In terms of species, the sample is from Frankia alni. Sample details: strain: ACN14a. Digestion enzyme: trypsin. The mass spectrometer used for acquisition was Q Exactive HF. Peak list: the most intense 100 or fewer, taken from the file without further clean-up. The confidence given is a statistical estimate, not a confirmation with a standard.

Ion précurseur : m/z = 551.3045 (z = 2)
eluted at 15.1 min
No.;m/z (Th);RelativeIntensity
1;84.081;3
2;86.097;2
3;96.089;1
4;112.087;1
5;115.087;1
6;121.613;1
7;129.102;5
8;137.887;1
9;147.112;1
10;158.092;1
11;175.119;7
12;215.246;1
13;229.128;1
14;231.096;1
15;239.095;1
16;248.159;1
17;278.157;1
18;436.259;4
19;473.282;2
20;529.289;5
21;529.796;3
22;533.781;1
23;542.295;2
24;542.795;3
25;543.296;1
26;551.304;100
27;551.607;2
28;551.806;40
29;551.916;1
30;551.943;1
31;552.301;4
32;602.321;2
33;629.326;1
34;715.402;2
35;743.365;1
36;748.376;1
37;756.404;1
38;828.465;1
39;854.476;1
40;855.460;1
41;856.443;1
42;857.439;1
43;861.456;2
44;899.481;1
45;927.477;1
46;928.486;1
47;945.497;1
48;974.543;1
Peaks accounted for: 175.12: y1, 473.28: y5, 602.32: y6, 715.40: y7, 436.26: y8(2+), 231.10: b2, 629.33: b5, 743.37: b7, 856.44: b8, 927.48: b9, 158.09: y1-17, 229.13: y2-17, 854.48: y8-17, 542.30: precursor-18(2+), 542.80: precursor-17(2+), 551.30: precursor(2+), 86.10: imm(L/I), 112.09: imm(R-17), 543.30: precursor-17(2+) M+1, 551.81: precursor(2+) M+1, 857.44: b8 M+1, 928.49: b9 M+1
Candidate: TERIEGGIAR
Confidence: 0.99
Not ruled out: none close
Precursor mass error: +0.6 ppm | Share of listed intensity explained: 83% | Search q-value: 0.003 | Source protein: ATP synthase subunit b (atpF, Q0RDB0) | Location: 59-68 | Taxon: Frankia alni | Measured neutral mass: 1100.594 Da